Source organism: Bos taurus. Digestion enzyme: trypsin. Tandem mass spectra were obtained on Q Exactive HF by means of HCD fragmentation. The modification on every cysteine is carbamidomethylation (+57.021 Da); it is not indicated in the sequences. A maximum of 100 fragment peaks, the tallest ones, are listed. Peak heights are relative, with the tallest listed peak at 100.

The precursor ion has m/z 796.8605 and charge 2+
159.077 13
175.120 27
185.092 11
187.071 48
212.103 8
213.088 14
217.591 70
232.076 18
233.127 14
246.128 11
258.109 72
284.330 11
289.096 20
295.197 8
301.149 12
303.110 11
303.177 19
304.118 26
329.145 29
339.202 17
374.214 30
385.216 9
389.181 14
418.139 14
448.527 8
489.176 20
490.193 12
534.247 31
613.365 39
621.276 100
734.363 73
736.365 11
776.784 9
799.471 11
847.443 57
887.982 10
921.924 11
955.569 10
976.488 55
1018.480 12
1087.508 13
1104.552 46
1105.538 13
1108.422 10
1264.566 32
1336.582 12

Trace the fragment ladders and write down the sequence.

The precursor ion (m/z 796.8605, charge 2+) has a neutral mass of 1591.706 Da.

Series: y; read from: C-terminus; start: water plus a proton (19.018):
y1 175.120: +156.102 = R
y2 303.177: +128.057 = Q
y3 374.214: +71.037 = A
y4 534.247: +160.033 = C(+57.02)
y5 621.276: +87.029 = S
y6 734.363: +113.087 = L/I
y7 847.443: +113.080 = L/I
y8 976.488: +129.045 = E
y9 1104.552: +128.064 = Q
y10 1264.566: +160.014 = C(+57.02)
End of the y ladder to MH+: 328.15 = an unassigned stretch

Series: b; read from: N-terminus; start: a proton (1.007):
b 187.071: +186.064 = a gap that may be W, or A + D, or E + G (this step gives no order)
b 258.109: +71.038 = A
b 329.145: +71.036 = A
b 489.176: +160.031 = C(+57.02)

From these steps alone: {186.064}AACQELLSCAQR. I and L are not distinguished.

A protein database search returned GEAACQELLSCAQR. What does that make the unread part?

GE weighs 186.064, for the gap of 186.064.
The peptide's calculated mass is 1591.708 Da.

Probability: 0.99
Marked peaks: y1+ +R at 175.120; y2+ +Q at 303.177; y3+ +A at 374.214; y4+ +C at 534.247; y5+ +S at 621.276; y6+ +L at 734.363; y7+ +L at 847.443; y8+ +E at 976.488; y9+ +Q at 1104.552; y10+ +C at 1264.566; b2+ +GE at 187.071; b3+ +A at 258.109; b4+ +A at 329.145; b5+ +C at 489.176; y9-NH3+ at 1087.508; a2+ at 159.077; a4+ at 301.149; AC internal at 232.076; CQ internal at 289.096; AAC internal at 303.110; CQE internal at 418.139